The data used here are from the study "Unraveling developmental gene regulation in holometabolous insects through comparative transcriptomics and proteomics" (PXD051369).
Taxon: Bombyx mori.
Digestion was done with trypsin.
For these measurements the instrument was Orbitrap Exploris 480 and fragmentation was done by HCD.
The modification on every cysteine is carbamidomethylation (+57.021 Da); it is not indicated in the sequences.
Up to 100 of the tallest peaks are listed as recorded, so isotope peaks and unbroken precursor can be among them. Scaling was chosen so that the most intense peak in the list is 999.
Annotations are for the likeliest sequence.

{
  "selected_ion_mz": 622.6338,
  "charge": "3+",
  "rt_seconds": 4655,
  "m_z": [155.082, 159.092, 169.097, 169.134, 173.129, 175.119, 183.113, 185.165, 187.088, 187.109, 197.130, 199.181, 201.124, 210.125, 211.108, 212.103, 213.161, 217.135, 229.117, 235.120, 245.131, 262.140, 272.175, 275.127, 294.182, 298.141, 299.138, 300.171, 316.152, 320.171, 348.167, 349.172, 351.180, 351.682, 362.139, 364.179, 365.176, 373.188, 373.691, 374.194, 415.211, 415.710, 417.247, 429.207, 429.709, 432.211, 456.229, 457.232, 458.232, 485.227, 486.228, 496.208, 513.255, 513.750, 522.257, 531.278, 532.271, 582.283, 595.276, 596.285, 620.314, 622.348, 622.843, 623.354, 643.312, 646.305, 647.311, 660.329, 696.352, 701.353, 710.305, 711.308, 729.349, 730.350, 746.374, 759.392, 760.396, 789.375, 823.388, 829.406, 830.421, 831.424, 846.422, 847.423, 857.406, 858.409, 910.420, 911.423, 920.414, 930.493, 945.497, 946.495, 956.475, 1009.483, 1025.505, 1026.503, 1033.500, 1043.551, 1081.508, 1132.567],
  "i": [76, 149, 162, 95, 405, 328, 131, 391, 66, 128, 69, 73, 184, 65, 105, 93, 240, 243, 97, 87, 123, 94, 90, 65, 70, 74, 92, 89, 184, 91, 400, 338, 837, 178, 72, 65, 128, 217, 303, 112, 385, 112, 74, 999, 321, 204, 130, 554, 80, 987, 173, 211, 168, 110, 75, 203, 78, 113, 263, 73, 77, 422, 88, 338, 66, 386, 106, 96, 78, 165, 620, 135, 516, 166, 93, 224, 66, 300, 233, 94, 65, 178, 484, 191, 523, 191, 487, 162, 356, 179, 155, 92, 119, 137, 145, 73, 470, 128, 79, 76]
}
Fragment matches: -
Best candidate: no peptide assigned
Precursor neutral mass: 1864.880 Da